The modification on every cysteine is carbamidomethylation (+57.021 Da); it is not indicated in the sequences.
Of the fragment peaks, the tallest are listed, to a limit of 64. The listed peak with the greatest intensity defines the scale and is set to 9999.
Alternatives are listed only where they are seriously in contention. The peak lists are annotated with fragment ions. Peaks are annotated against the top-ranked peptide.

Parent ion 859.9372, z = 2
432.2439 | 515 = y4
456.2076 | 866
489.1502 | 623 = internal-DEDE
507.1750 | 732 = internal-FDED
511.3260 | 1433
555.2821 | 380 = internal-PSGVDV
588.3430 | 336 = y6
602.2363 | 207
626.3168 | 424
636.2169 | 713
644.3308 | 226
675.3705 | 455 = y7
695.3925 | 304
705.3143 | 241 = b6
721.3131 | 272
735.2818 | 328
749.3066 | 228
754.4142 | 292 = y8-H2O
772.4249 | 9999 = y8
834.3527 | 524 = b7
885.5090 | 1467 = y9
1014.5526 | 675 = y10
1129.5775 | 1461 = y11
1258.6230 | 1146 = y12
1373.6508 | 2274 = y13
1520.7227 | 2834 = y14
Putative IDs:
- VVFDEDEIPSGVDVAK [fairly high]
Modifications: none; Formula: C76H119N17O28; Calculated mass: 1717.8410 Da; Explained intensity: 83%; Backbone bonds with an ion: 10 of 15; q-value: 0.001; Species: Arabidopsis thaliana; Measured neutral mass: 1717.860 Da; Cleavage: one end was not made by the enzyme; Residues the ladder does not order: G11-V12, D13-K16

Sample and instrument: The specimen is from Arabidopsis thaliana. Sample conditions: strain: Col-0; time: 2.5 weeks growth; medium: soil, 16 hour photoperiod. Proteins were subjected to digestion with trypsin. Mass spectrometer: Q Exactive.